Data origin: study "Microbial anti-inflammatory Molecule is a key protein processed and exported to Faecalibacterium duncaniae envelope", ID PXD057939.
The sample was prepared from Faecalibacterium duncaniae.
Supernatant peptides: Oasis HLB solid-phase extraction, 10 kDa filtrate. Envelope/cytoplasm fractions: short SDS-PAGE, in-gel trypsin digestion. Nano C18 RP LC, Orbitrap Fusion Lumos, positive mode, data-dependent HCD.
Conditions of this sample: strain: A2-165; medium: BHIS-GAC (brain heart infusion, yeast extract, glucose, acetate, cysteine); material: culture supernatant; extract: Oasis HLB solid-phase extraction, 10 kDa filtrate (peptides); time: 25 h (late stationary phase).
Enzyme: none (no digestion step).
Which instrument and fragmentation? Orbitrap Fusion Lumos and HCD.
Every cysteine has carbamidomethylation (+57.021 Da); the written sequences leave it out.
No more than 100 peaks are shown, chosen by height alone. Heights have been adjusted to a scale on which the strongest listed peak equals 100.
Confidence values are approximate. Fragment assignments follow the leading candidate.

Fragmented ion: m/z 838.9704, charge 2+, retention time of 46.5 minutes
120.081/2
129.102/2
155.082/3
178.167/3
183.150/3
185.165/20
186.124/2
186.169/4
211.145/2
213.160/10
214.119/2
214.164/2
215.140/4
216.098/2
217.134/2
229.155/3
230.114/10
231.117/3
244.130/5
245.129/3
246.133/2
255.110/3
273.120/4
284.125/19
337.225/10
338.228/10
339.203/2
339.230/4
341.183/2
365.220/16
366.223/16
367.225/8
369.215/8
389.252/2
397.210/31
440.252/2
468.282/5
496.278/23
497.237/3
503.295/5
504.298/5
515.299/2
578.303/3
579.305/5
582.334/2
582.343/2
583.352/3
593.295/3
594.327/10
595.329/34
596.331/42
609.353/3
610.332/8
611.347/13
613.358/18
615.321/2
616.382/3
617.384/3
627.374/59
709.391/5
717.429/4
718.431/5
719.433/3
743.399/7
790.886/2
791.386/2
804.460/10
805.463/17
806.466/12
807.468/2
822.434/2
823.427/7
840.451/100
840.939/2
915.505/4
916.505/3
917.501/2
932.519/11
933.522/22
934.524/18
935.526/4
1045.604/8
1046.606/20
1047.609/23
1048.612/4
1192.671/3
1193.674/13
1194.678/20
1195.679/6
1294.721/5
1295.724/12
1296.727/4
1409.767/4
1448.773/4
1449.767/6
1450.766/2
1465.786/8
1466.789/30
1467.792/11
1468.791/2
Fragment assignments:
ion	m/z
y3 +RTI	389.252
y4 +N	503.295
y5 +I	616.382
y6 +T	717.429
y7 +S	804.460
y8 +Q	932.519
y9 +L	1045.604
y10 +F	1192.671
b2 +LV	213.160
y2-H2O	215.140
b6-NH3	615.321
a2	185.165
immonium F	120.081
a2 isotope	186.169
b2 isotope	214.164
Peptide: LVGNTFLQSTINRTI
Match confidence: 90%
Modifications: none | Cleavages seen: 9 of 14 | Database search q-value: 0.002 | Protein's organism: Faecalibacterium duncaniae